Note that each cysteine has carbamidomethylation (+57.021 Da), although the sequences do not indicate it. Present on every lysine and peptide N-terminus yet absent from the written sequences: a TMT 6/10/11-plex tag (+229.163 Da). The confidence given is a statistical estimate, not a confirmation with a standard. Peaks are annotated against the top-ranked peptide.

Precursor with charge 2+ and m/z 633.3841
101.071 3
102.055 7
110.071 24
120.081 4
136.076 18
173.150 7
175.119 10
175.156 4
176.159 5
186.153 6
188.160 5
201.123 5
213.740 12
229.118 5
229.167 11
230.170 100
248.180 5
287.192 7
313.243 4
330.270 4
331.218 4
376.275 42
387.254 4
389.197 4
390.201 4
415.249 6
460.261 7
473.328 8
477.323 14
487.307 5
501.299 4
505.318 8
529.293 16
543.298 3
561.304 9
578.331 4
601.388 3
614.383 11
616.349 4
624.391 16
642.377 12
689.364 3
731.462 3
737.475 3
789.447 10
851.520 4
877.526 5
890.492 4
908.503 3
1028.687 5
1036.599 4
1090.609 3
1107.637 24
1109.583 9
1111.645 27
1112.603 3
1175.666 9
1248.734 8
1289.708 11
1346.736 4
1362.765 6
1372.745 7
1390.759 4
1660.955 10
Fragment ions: y1 376.275, y2 477.323, y3 624.391, y4 737.475, y5 851.520, b1 287.192, b2 415.249, b3 529.293, b4 642.377, b5 789.447, b6 890.492, a2 387.254, a3 501.299, a4 614.383, Imm-Q 101.071, Imm-F 120.081, cleaved tag 230.170
Candidate peptides:
1) GQNIFTK: high
2) GQNLFTK: very low
Modifications: only the fixed ones; Elemental formula: C52[13C]8H98N12[15N]2O15; Mass error: -0.7 ppm; Bond coverage: 6 of 6; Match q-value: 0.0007; Observed mass: 1264.754 Da; Order not shown by the fragments: none

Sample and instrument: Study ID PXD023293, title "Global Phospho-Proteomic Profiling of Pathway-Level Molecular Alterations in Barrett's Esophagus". The sample under study is from Homo sapiens. Conditions of this sample: material: esophageal biopsy; multiplexed: Barrett's esophagus, paired adjacent normal and non-Barrett's control biopsies. Proteins were proteolysed with trypsin. Instrument: Q Exactive HF-X. Processing: isotope clusters collapsed and converted to charge 1; other peaks left as measured.